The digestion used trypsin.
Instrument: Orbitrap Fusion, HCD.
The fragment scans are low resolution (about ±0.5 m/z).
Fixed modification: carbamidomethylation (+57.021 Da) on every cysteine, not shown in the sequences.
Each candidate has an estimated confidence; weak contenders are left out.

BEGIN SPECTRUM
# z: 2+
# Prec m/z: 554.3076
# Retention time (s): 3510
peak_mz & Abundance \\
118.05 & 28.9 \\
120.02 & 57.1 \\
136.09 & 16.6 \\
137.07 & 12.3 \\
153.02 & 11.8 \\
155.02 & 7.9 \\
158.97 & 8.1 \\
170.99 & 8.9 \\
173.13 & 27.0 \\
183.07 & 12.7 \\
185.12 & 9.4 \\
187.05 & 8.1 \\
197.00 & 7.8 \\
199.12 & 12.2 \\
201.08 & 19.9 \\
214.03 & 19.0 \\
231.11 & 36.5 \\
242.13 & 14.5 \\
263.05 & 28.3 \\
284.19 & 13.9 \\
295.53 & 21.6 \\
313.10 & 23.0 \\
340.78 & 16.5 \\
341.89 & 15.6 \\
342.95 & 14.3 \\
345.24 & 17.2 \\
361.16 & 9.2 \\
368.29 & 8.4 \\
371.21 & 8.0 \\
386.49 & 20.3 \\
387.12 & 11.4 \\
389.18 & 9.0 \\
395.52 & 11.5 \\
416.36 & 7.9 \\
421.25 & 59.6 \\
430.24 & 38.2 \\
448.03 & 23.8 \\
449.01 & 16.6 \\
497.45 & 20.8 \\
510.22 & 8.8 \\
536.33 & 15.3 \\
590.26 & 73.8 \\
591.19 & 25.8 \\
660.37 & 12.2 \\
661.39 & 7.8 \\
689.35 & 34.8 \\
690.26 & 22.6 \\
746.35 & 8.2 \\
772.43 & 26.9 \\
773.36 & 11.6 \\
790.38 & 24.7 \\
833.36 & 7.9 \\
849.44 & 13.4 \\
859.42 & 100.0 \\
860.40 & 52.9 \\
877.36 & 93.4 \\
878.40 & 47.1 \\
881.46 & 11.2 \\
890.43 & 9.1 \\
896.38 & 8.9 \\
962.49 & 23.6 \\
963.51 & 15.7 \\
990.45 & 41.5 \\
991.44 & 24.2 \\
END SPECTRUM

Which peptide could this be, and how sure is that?
R[+10.0083]FFEVTSLV
Certainty: 99%

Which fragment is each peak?
y1 118.05; imm(F) 120.02; y2 231.11; b4 590.26; b4 iso1 591.19; b5 689.35; b6-H2O 772.43; b6 790.38; a7 849.44; b7-H2O 859.42; b7-H2O iso1 860.40; b7 877.36; b7 iso1 878.40; a8 962.49; b8 990.45; b8 iso1 991.44

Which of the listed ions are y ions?
y1 and y2.